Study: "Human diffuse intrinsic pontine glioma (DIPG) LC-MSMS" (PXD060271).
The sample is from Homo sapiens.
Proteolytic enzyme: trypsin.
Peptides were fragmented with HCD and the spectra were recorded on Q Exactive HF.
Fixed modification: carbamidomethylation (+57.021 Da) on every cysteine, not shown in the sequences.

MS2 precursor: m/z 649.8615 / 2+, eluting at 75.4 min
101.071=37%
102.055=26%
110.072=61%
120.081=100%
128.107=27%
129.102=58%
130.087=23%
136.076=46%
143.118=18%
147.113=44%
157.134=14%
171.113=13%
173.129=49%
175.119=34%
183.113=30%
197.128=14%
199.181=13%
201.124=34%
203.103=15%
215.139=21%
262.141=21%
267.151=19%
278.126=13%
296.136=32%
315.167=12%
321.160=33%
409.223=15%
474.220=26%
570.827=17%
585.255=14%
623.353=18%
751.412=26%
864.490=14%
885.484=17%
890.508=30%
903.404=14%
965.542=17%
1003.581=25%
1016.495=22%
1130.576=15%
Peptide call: SVQVLAYYTVR
Posterior probability: 0.65
Also possible: IGDKGLSMPGVPK, probability 0.05; something unlisted, probability 0.30
Different peptides fit this precursor.
Observed mass: 1297.708 Da
Ions assigned under the best match:
- immonium Q, 101.071
- immonium Y, 136.076
- y1, 175.119
- b3, 315.167
- y7, 885.484